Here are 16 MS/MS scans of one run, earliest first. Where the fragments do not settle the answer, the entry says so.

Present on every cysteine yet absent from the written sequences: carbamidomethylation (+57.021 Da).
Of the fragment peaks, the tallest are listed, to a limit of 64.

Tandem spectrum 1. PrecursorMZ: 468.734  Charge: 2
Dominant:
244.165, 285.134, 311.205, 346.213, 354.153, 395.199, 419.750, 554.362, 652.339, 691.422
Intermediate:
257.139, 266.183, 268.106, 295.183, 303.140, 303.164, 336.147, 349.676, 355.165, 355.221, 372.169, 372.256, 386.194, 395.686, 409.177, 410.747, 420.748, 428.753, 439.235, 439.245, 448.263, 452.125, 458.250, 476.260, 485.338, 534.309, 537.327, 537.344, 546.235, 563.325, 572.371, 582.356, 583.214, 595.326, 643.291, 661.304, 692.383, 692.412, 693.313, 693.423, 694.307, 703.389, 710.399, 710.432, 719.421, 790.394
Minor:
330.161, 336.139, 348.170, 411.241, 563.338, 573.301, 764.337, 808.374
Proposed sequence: FHS(+79.97)LKPK
Probability correct: 99%
Modifications: phosphorylation on S3; Bond coverage: 6 of 6
Ion assignments: 244.165 [y2+], 257.139 [a2+], 285.134 [b2+], 346.213 [y6-H3PO4++], 354.153 [b3-H3PO4+], 372.256 [y3+], 386.194 [y6-H2O++], 395.199 [y6++], 395.686 [b6++], 419.750 [precursor-H3PO4++], 452.125 [b3+], 485.338 [y4+], 554.362 [y5-H3PO4+], 595.326 [b5-H3PO4+], 652.339 [y5+], 691.422 [y6-H3PO4+], 692.383 [b6-H3PO4+], 693.313 [b5+]

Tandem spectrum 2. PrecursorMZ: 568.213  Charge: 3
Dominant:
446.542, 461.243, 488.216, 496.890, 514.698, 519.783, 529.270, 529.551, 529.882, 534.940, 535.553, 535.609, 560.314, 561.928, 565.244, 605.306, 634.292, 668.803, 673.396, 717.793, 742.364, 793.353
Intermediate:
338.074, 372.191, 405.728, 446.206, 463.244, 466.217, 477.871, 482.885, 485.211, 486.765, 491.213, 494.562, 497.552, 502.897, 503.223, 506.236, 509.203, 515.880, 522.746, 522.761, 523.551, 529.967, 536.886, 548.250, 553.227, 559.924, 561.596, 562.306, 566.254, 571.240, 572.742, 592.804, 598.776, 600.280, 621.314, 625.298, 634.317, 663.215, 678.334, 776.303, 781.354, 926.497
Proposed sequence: S(+79.97)TS(+79.97)ATDTHHVEMAR
Probability correct: 70%
Other candidates: ST(+79.97)S(+79.97)ATDTHHVEMAR (25%)
Localization is not certain.
Taxon: Homo sapiens
Ion assignments under the best match: 338.074 [b3-H3PO4+], 506.236 [y4+], 535.553 [precursor-H3PO4+++], 548.250 [y9++], 598.776 [y10++], 605.306 [y5+], 634.292 [y11++], 668.803 [y12-H3PO4++], 717.793 [y12++], 742.364 [y6+]

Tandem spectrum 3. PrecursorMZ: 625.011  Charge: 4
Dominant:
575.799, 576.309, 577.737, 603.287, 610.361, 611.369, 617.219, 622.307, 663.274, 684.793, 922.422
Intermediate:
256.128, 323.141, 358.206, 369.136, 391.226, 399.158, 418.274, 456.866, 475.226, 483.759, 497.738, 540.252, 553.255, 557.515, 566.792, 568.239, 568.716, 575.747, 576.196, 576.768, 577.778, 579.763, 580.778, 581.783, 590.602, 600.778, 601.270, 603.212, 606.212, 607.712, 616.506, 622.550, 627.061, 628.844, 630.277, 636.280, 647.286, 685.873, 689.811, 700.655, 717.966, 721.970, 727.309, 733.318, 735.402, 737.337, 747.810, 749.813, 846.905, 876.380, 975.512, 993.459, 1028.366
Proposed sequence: GDQPLHSGLGS(+79.97)PHCFSHQNGER
Probability correct: 70%
Other candidates: GDQPLHSGLGSPHCFS(+79.97)HQNGER (10%); GDQPLHS(+79.97)GLGSPHCFSHQNGER (5%)
Localization is not certain.
Taxon: Homo sapiens
Ion assignments under the best match: 456.866 [y11+++], 475.226 [y4+], 603.287 [y5+], 636.280 [y10++], 684.793 [y11++], 747.810 [y13-H3PO4++], 876.380 [y16-H3PO4++]

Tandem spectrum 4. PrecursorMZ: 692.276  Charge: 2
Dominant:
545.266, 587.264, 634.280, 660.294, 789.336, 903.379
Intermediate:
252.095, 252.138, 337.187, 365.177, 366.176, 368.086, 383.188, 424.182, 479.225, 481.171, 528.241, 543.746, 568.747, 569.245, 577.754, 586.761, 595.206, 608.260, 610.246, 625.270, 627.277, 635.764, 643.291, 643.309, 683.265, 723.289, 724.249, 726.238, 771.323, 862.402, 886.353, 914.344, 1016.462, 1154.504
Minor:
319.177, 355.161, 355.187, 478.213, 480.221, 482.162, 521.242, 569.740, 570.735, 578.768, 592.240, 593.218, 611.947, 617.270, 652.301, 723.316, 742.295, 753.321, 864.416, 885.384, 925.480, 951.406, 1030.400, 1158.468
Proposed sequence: (+42.01)-ASS(+79.97)LNEDPEGSR
Probability correct: 50%
Other candidates: (+42.01)-AS(+79.97)SLNEDPEGSR (45%)
Localization is not certain.
Taxon: Homo sapiens
Ion assignments under the best match: 319.177 [y3+], 368.086 [b3+], 383.188 [b4-H3PO4+], 481.171 [b4+], 482.162 [internal SS(+79.97)LN], 528.241 [y5-NH3+], 545.266 [y5+], 586.761 [y11-H3PO4++], 587.264 [y11-H3PO4++ isotope], 592.240 [y10++], 595.206 [b5+], 643.291 [precursor-H3PO4++], 660.294 [y6+], 683.265 [precursor-H2O++], 724.249 [b6+], 771.323 [y7-H2O+], 789.336 [y7+], 886.353 [y8-NH3+], 903.379 [y8+], 1016.462 [y9+]

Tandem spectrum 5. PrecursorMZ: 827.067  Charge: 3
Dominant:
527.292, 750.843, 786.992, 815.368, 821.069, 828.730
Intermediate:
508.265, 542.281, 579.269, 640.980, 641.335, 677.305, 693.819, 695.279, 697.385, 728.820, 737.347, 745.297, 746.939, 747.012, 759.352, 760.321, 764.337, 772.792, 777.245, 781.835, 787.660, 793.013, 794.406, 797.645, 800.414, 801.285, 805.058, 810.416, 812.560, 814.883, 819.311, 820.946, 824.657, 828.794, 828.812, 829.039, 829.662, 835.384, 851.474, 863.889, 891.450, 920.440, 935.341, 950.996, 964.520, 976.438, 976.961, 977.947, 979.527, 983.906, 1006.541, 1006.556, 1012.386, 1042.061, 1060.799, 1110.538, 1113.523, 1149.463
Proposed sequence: RPAGSVQNPVY(+79.97)HNQPLNPAPSR
Probability correct: 90%
Modifications: phosphorylation on Y11; Bond coverage: 8 of 21; Taxon: Homo sapiens
Ion assignments: 527.292 [y5+], 641.335 [y6+], 693.819 [b12++], 728.820 [y12-NH3++], 750.843 [b13++], 794.406 [precursor-H3PO4+++], 810.416 [b8+], 821.069 [precursor-H2O+++], 835.384 [y14++], 851.474 [y8+], 976.961 [b17++], 979.527 [y9+], 1006.541 [b10+], 1113.523 [y20++]

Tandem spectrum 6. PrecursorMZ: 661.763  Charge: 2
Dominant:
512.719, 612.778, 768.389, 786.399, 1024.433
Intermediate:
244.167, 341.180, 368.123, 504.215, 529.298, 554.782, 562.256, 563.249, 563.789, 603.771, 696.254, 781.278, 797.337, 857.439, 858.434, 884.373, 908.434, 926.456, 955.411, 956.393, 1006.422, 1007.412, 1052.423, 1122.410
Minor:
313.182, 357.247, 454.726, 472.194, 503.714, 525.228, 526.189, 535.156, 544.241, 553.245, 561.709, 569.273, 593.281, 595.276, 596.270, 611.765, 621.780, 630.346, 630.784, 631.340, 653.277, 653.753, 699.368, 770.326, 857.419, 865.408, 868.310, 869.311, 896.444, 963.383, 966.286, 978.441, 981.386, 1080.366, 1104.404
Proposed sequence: TVS(+79.97)ASS(+79.97)TGDLPK
Probability correct: 95%
Modifications: phosphorylation on S3 and phosphorylation on S6; Bond coverage: 8 of 11; Taxon: Homo sapiens
Ion assignments: 244.167 [y2+], 341.180 [b4-H3PO4+], 357.247 [y3+], 368.123 [b3+], 512.719 [y10-H3PO4++], 526.189 [b5+], 529.298 [y5+], 561.709 [y10++], 562.256 [y11-H3PO4++], 612.778 [precursor-H3PO4++], 630.346 [y6+], 696.254 [b7-H3PO4+], 699.368 [y7-H3PO4+], 786.399 [y8-H3PO4+], 797.337 [y7+], 857.439 [y9-H3PO4+], 868.310 [b9-H3PO4+], 869.311 [b9-H3PO4+ isotope], 884.373 [y8+], 955.411 [y9+], 966.286 [b9+], 981.386 [b10-H3PO4+], 1024.433 [y10-H3PO4+], 1104.404 [y10-H2O+], 1122.410 [y10+]

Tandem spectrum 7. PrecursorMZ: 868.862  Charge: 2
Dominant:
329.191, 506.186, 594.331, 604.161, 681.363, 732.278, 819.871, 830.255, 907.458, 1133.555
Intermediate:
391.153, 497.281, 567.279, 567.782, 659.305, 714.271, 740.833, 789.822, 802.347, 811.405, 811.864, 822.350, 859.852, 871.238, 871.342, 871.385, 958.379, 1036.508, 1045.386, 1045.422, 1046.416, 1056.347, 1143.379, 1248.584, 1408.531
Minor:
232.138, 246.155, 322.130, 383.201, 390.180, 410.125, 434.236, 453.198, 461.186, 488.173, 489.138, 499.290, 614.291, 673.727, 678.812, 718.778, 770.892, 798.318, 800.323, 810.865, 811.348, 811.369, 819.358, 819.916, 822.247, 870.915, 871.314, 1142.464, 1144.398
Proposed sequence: TGYS(+79.97)DPEPESPPAPGR
Probability correct: 99%
Modifications: phosphorylation on S4; Bond coverage: 10 of 15; Taxon: Homo sapiens
Ion assignments: 232.138 [y2+], 329.191 [y3+], 383.201 [y4-NH3+], 453.198 [internal PEPE], 489.138 [b4+], 497.281 [y5+], 506.186 [b5-H3PO4+], 567.279 [y11++], 567.782 [y11++ isotope], 594.331 [y6+], 604.161 [b5+], 659.305 [y13-H3PO4++], 681.363 [y7+], 732.278 [b7-H3PO4+], 740.833 [y14-H3PO4++], 789.822 [y14++], 819.871 [precursor-H3PO4++], 830.255 [b7+], 859.852 [precursor-H2O++], 907.458 [y9+], 958.379 [b9-H3PO4+], 1036.508 [y10+], 1056.347 [b9+], 1133.555 [y11+], 1142.464 [b11-H3PO4+], 1143.379 [b10+], 1248.584 [y12+], 1408.531 [b13+]

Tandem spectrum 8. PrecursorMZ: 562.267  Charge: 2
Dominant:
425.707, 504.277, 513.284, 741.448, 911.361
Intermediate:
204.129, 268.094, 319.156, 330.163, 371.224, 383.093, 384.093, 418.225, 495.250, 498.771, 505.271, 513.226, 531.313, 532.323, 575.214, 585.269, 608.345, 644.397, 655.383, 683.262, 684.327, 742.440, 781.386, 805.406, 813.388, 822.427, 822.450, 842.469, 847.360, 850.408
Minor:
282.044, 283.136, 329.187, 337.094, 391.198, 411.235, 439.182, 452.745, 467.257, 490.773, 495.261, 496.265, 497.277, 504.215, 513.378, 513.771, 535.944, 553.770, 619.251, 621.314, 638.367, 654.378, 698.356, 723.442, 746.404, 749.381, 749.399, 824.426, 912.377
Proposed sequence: S(+79.97)NTPILVDGK
Probability correct: 85%
Other candidates: SNT(+79.97)PILVDGK (15%)
Localization is not certain.
Modifications: phosphorylation on S1; Bond coverage: 7 of 9; Taxon: Homo sapiens
Ion assignments under the best match: 204.129 [y2+], 282.044 [b2+], 319.156 [y3+], 371.224 [y7++], 383.093 [b3+], 418.225 [y4+], 495.261 [b5-H3PO4+], 513.284 [precursor-H3PO4++], 531.313 [y5+], 553.770 [precursor-NH3++], 575.214 [b5-H2O+], 608.345 [b6-H3PO4+], 644.397 [y6+], 723.442 [y7-H2O+], 741.448 [y7+], 822.427 [b8-H3PO4+]

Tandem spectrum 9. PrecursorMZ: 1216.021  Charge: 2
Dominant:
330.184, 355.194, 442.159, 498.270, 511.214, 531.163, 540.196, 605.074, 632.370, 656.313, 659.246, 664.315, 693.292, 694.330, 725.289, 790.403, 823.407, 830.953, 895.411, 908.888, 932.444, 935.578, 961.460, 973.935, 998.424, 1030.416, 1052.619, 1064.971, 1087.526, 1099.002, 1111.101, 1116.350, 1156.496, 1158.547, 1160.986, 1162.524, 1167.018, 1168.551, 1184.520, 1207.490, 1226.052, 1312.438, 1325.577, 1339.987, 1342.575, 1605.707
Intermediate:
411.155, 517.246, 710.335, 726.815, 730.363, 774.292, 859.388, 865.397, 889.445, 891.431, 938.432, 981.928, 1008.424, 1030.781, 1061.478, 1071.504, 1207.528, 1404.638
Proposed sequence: HGTDLWIDNM(+15.99)SSAVPNHS(+79.97)PEK
Probability correct: 85%
Modifications: oxidation on M10 and phosphorylation on S18; Bond coverage: 5 of 20; Taxon: Homo sapiens
Ion assignments: 355.194 [y3-H2O+], 411.155 [b4+], 540.196 [y4+], 659.246 [y5-H2O+], 710.335 [b6+], 774.292 [y6-NH3+], 823.407 [b7+], 889.445 [y8-H3PO4+], 938.432 [b8+], 1167.018 [precursor-H3PO4++], 1207.528 [precursor-NH3++]

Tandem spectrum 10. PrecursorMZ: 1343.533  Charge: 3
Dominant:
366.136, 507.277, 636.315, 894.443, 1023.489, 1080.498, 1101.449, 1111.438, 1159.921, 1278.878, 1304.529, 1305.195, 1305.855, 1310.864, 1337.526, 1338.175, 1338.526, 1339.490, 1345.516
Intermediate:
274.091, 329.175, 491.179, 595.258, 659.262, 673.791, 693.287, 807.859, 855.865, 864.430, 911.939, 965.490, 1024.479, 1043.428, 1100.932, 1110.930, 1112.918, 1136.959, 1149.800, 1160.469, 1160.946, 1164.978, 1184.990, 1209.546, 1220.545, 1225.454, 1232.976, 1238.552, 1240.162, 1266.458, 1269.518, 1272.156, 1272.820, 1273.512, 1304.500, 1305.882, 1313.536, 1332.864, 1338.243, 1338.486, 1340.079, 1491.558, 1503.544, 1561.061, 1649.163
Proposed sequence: TINNQHSVESQDNDQPDYDS(+79.97)VAS(+79.97)DEDTDLETTASK
Probability correct: 80%
Other candidates: TINNQHSVESQDNDQPDY(+79.97)DSVAS(+79.97)DEDTDLETTASK (5%)
Localization is not certain.
Taxon: Homo sapiens
Ion assignments under the best match: 329.175 [b3+], 491.179 [internal PDYD], 507.277 [y5+], 636.315 [y6+], 855.865 [b15++], 864.430 [y8+], 894.443 [b8+], 965.490 [y9+], 1023.489 [b9+], 1043.428 [b18++], 1080.498 [y10+], 1110.930 [y20-H3PO4++], 1159.921 [y20++], 1184.990 [b21-H3PO4++], 1209.546 [y11+], 1220.545 [b11-H2O+], 1225.454 [b21-NH3++], 1238.552 [b11+], 1269.518 [b22++], 1310.864 [precursor-H3PO4+++], 1337.526 [precursor-H2O+++], 1338.486 [y23++], 1491.558 [y13+], 1503.544 [y26++]

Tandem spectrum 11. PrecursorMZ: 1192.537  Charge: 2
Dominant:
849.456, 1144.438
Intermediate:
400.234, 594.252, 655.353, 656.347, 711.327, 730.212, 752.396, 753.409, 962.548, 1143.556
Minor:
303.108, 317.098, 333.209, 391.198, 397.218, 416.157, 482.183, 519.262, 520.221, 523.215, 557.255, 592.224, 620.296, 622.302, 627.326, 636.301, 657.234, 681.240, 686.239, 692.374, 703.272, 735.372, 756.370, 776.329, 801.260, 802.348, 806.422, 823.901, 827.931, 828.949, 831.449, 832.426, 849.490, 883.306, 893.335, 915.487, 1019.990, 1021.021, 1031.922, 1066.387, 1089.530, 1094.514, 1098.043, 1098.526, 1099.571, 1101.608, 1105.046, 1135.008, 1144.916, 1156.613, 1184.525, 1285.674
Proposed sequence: S(+79.97)CSVTDAVAEQGHLPPPSAPAGR
Probability correct: 75%
Other candidates: SCS(+79.97)VTDAVAEQGHLPPPSAPAGR (15%); SCSVT(+79.97)DAVAEQGHLPPPSAPAGR (5%)
Localization is not certain.
Taxon: Homo sapiens
Ion assignments under the best match: 317.098 [b3-H3PO4+], 400.234 [y4+], 416.157 [b4-H3PO4+], 655.353 [y7+], 703.272 [b7-H3PO4+], 730.212 [b6+], 735.372 [y8-NH3+], 752.396 [y8+], 801.260 [b7+], 802.348 [b8-H3PO4+], 827.931 [y17++], 831.449 [y9-H2O+], 832.426 [y9-NH3+], 849.456 [y9+], 962.548 [y10+], 1143.556 [precursor-H3PO4++], 1156.613 [y12+]

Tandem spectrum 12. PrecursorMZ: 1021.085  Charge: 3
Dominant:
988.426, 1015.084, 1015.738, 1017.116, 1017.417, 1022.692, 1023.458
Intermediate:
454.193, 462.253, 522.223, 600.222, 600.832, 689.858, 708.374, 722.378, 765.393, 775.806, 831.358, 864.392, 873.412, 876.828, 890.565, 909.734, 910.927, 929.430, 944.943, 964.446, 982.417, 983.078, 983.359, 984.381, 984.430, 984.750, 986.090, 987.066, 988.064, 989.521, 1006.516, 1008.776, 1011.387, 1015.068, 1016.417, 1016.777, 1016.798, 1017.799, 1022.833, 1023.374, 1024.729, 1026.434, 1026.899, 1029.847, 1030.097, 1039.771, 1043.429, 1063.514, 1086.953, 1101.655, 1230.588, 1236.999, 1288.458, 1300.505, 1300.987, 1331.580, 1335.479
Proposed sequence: IPNHVFEIDEDCEKDEDSS(+79.97)SLCSQK
Probability correct: 35%
Other candidates: IPNHVFEIDEDCEKDEDSSS(+79.97)LCSQK (30%); IPNHVFEIDEDCEKDEDSSSLCS(+79.97)QK (15%); IPNHVFEIDEDCEKDEDS(+79.97)SSLCSQK (10%)
Localization is not certain.
Taxon: Homo sapiens
Ion assignments under the best match: 462.253 [b4+], 708.374 [b6+], 876.828 [y14++], 988.426 [precursor-H3PO4+++], 1015.084 [precursor-H2O+++], 1043.429 [b17++], 1086.953 [b18++], 1300.505 [y21++], 1335.479 [y11+]

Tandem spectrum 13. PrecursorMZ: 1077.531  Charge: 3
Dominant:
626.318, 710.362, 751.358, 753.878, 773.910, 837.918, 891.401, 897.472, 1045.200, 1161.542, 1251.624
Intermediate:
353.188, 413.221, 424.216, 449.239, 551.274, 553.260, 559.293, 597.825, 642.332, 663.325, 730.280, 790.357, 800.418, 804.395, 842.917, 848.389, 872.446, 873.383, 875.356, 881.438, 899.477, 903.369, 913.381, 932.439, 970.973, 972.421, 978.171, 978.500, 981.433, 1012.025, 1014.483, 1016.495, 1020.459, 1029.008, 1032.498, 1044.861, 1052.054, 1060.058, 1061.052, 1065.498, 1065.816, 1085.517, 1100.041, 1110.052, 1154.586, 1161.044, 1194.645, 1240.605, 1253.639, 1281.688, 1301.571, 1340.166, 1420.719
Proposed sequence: AEPPASPTPPSPPPPPS(+79.97)PPASPSLPPAGAIDTR
Probability correct: 85%
Modifications: phosphorylation on S17; Bond coverage: 9 of 32; Taxon: Homo sapiens
Ion assignments: 449.239 [y9++], 553.260 [b6+], 597.825 [y12++], 751.358 [b8+], 773.910 [y16++], 800.418 [y8+], 897.472 [y9+], 1014.483 [b11-H2O+], 1032.498 [b11+], 1044.861 [precursor-H3PO4+++], 1100.041 [y22++], 1194.645 [y12+], 1240.605 [y25++], 1281.688 [y13+], 1420.719 [b15+]

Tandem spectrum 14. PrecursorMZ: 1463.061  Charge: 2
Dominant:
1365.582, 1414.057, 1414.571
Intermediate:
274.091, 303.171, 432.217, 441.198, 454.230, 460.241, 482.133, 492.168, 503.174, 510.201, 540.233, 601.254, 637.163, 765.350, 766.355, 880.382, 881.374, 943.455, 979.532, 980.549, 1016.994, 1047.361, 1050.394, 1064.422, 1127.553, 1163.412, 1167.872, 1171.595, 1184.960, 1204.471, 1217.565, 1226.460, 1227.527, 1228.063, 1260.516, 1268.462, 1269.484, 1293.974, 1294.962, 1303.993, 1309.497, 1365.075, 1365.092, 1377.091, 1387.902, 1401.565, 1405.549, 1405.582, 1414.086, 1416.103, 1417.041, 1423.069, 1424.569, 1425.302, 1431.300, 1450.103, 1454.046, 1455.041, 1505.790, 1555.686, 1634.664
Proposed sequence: LPEPLSWRS(+79.97)DEEDEDS(+79.97)DFGEEQR
Probability correct: 85%
Modifications: phosphorylation on S9 and phosphorylation on S16; Bond coverage: 5 of 22; Taxon: Homo sapiens
Ion assignments: 432.217 [y3+], 601.254 [y5-NH3+], 765.350 [y6+], 880.382 [y7+], 979.532 [b8+], 1064.422 [y9-H3PO4+], 1414.057 [precursor-H3PO4++], 1454.046 [precursor-H2O++], 1634.664 [b13+]

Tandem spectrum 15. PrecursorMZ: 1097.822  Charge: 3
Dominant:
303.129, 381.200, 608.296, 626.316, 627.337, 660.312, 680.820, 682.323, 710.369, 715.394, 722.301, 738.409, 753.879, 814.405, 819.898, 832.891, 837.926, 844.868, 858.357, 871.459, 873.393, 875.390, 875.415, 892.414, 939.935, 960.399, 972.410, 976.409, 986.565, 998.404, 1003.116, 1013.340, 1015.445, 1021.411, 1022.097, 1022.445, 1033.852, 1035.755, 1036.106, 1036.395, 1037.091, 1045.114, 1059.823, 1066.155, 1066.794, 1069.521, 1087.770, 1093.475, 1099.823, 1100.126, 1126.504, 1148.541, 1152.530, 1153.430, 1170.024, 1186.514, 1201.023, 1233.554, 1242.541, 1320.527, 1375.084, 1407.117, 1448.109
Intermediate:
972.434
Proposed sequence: MLSVQCATPS(+79.97)PPTS(+79.97)PASPAPPANPLSSESPR
Probability correct: 25%
Other candidates: MLSVQCAT(+79.97)PS(+79.97)PPTSPASPAPPANPLSSESPR (10%); MLSVQCAT(+79.97)PSPPTS(+79.97)PASPAPPANPLSSESPR (5%)
Localization is not certain.
Ion assignments under the best match: 626.316 [y12++], 710.369 [y14++], 753.879 [y15++], 837.926 [y17++], 873.393 [b8-H2O+], 1201.023 [y23++], 1242.541 [y24-H2O++]

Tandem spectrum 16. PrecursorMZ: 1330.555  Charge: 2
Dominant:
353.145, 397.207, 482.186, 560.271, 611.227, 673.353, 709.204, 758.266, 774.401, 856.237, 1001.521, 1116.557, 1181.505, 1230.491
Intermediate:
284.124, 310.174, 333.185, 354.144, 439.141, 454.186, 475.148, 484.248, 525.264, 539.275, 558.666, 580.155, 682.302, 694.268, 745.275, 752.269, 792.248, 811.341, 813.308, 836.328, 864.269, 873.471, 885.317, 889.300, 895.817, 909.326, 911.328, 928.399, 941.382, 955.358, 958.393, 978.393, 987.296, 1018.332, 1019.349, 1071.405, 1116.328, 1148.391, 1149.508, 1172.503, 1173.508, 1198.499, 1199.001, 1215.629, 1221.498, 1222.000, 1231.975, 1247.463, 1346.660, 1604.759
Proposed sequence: SLPGES(+79.97)EEM(+15.99)MEEVDQVTLYSYK
Probability correct: 85%
Other candidates: SLPGES(+79.97)EEMM(+15.99)EEVDQVTLYSYK (10%)
Localization is not certain.
Modifications: phosphorylation on S6 and oxidation on M9; Bond coverage: 13 of 21; Taxon: Homo sapiens
Ion assignments under the best match: 284.124 [internal PGE], 310.174 [y2+], 397.207 [y3+], 484.248 [b5+], 560.271 [y4+], 673.353 [y5+], 682.302 [b7-H3PO4+], 709.204 [internal PGES(+79.97)EE], 774.401 [y6+], 811.341 [b8-H3PO4+], 873.471 [y7+], 909.326 [b8+], 958.393 [b9-H3PO4+], 1001.521 [y8+], 1116.557 [y9+], 1181.505 [y20-H3PO4++], 1198.499 [y20-CH4SO++], 1215.629 [y10+], 1221.498 [y20-H2O++], 1222.000 [y20-NH3++], 1230.491 [y20++], 1604.759 [y13+]

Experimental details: Organism(s): Homo sapiens. Protease for the digest: trypsin. Acquisition instrument: autoflex.